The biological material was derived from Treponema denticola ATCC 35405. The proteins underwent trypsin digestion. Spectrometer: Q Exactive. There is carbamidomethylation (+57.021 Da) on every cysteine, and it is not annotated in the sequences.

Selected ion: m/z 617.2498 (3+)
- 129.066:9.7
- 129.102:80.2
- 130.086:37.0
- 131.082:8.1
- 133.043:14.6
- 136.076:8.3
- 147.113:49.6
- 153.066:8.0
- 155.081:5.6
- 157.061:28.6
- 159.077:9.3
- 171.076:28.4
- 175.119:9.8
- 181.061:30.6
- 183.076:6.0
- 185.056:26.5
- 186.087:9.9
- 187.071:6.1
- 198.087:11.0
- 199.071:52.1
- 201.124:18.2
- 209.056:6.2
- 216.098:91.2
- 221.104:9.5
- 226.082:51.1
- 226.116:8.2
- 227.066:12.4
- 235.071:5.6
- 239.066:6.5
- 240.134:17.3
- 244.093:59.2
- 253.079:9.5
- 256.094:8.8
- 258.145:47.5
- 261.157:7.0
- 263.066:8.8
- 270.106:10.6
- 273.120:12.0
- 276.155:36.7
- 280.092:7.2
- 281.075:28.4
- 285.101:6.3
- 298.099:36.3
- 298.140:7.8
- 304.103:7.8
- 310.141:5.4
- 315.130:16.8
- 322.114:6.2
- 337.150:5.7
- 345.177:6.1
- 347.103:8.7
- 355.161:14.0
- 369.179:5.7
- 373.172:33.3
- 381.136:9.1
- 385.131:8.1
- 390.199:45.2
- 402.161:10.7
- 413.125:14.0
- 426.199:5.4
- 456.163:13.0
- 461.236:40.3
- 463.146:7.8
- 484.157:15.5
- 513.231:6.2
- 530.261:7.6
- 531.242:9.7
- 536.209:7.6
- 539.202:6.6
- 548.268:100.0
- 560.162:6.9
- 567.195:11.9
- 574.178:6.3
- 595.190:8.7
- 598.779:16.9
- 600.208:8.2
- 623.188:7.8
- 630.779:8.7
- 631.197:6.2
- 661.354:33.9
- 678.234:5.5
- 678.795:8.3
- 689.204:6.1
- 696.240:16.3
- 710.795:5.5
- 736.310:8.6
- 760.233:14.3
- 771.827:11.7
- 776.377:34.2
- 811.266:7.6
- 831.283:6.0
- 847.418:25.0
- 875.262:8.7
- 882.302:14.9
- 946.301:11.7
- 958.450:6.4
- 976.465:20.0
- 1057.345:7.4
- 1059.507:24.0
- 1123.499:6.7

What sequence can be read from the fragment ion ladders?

The precursor ion (m/z 617.2498, charge 3+) has a neutral mass of 1848.728 Da.

Series: y; read from: C-terminus; start: water plus a proton (19.018):
y1 147.113: +128.095 = K
y2 276.155: +129.042 = E
y3 390.199: +114.044 = N
y4 461.236: +71.037 = A
y5 548.268: +87.032 = S
y6 661.354: +113.086 = L/I
y7 776.377: +115.023 = D
y8 847.418: +71.041 = A
y9 976.465: +129.047 = E
y10 1123.499: +147.034 = M(+15.99)
From the last y ion to the intact peptide (MH+): 726.24 = a stretch that the mass alone does not identify

b series (read from the N-terminus; start 1.007, a proton):
b2 244.093: +243.086 = a gap (could be D + Q, or E + N, or G + W, in either order)
b3 315.130: +71.037 = A

Given the precursor mass, the b ion at 315.130 and the y ion at 1123.499 break bonds that are 412.11 apart: a stretch that the mass alone does not identify

Putting the steps together: [243.086]A[412.11]M(ox)EADLSANEK. This is not a full sequence. L stands for leucine or isoleucine, which have the same mass.

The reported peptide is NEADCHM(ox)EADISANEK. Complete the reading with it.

243.086 = NE (calculated 243.086)
412.11 = DC(cam)H (calculated 412.117)
Peptide mass: 1848.725 Da (calculated).

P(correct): 0.99
Peaks accounted for: 129.102 = y1-H2O, 130.086 = y1-NH3, 131.082 = int SA-CO, 133.043 = imm(C(cam)), 147.113 = y1, 159.077 = int SA, 186.087 = int AN, 187.071 = int AD, 201.124 = int IS, 216.098 = a2, 226.082 = b2-H2O, 227.066 = b2-NH3, 244.093 = b2, 258.145 = y2-H2O, 273.120 = int SAN, 276.155 = y2, 285.101 = int HM(ox), 298.099 = int CH, 315.130 = b3, 347.103 = int ADC, 373.172 = y3-NH3, 390.199 = y3, 402.161 = int SANE, 413.125 = int DCH, 461.236 = y4, 530.261 = y5-H2O, 531.242 = y5-NH3, 548.268 = y5, 560.162 = int DCHM(ox), 574.178 = int CHM(ox)E, 598.779 = y11-CH4SO++, 630.779 = y11++, 661.354 = y6, 678.795 = y12-CH4SO++, 710.795 = y12++, 776.377 = y7, 847.418 = y8, 958.450 = y9-H2O, 976.465 = y9, 1057.345 = b9-NH3, 1123.499 = y10